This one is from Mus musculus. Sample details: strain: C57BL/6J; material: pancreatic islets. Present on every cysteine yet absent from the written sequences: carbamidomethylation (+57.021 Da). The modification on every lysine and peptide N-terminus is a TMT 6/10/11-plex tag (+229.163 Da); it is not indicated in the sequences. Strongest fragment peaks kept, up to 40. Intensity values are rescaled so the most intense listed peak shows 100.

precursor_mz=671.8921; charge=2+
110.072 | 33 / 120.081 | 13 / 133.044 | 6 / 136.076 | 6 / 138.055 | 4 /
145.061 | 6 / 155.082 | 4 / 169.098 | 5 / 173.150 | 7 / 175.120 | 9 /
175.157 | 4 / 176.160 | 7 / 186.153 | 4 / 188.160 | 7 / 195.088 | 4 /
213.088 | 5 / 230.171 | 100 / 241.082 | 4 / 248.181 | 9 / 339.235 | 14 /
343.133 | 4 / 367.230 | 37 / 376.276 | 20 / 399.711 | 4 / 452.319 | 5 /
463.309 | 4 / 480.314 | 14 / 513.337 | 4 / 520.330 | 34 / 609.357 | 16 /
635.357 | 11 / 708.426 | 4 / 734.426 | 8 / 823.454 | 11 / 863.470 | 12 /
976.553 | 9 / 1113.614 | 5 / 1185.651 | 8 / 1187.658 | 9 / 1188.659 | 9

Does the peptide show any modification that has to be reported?
Yes, record deamidation on N5.

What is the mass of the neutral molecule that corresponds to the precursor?
1341.770 Da. Working: subtract the proton mass 1.00728 from the m/z, then multiply by 2.

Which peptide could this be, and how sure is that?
{"HIEVN[Deamidated]GSK": "99%"}

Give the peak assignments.
  376.276 y1
  463.309 y2
  520.330 y3
  635.357 y4
  734.426 y5
  863.470 y6
  976.553 y7
  367.230 b1
  480.314 b2
  609.357 b3
  708.426 b4
  823.454 b5
  339.235 a1
  452.319 a2
  145.061 GS internal
  110.072 immonium H
  230.171 intact tag

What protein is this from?
Fibroblast growth factor receptor 1 (Fgfr1, P16092), residues 292 to 299.